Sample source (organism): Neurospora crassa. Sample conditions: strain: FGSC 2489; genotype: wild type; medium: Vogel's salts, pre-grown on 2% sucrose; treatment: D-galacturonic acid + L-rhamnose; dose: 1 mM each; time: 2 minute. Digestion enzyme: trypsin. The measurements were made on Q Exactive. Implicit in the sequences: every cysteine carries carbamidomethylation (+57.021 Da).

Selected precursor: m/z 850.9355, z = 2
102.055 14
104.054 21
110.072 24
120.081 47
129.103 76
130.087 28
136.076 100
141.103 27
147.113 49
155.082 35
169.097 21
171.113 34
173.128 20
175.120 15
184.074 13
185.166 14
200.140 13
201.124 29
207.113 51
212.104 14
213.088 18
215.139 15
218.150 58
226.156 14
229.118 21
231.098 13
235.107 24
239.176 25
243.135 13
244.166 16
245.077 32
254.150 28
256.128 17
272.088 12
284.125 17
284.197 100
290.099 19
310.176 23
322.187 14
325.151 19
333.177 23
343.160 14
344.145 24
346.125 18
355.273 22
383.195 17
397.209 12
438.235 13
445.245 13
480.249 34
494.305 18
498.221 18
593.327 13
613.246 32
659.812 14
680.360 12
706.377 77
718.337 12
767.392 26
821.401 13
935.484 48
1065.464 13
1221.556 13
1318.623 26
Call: LGLVPGVEDDPDALYK
Estimated confidence: 90%
Other candidates: none found
Elemental formula: C77H121N17O26 | Monoisotopic mass: 1699.8669 Da | Protein: Glutathione S-transferase (NCU04676, Q1K6E9) | Residues: 169-184 | Neutral mass: 1699.856 Da | Stretches of unproven order: L1-G2, G6-V7, E8-D9, P11-L14
Annotated peaks: 284.197 b3, 136.076 imm Y, 706.377 y6, 129.103 y1-18, 147.113 y1, 171.113 b2, 613.246 int. PGVEDD, 130.087 y1-17, 254.150 int. VPG, 1318.623 y12, 344.145 int. VED, 310.176 y2, 498.221 int. PGVED, 284.125 int. PDA, 383.195 int. PGVE, 102.055 imm E, 659.812 y12^2+, 821.401 y7, 1221.556 y11, 1065.464 y9, 397.209 int. PDAL